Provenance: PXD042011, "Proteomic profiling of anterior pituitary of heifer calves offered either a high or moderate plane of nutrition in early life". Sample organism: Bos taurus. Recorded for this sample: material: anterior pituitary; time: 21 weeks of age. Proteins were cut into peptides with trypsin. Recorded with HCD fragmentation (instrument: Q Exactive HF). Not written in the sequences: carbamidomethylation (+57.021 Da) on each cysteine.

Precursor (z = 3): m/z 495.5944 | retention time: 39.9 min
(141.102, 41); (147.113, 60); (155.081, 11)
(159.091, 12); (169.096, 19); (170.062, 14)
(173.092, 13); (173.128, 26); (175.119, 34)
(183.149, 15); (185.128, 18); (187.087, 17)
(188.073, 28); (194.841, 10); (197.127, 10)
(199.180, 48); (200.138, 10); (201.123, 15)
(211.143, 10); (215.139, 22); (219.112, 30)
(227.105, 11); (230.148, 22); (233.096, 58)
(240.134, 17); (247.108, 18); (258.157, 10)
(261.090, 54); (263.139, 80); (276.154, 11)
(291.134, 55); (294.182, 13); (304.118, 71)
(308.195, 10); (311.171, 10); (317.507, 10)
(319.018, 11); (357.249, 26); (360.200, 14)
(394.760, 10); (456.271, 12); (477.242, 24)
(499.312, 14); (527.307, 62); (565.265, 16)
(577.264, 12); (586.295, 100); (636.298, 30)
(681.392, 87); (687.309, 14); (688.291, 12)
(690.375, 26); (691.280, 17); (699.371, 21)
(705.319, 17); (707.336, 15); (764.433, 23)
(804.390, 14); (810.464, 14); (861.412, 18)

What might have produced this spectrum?
1. RLWAPGPAAADMTK (0.99)

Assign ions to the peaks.
b4 (527.307), y1 (147.113), y6 (636.298), y2-18 (230.148), y9 (861.412), int(PAA) (240.134), y5 (565.265), y7 (707.336), a4 (499.312), y8 (804.390), b3 (456.271), Imm-W (159.091), int(PAAA) (311.171)

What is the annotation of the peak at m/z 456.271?
You are looking at b3 at m/z 456.271, which corresponds to the first 3 residues (RLW), charge 1+.

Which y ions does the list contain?
y1, y5, y6, y7, y8 and y9.

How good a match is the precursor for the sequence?
The calculated m/z is 495.5941, so the error is +0.5 ppm.

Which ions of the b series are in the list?
b3 and b4.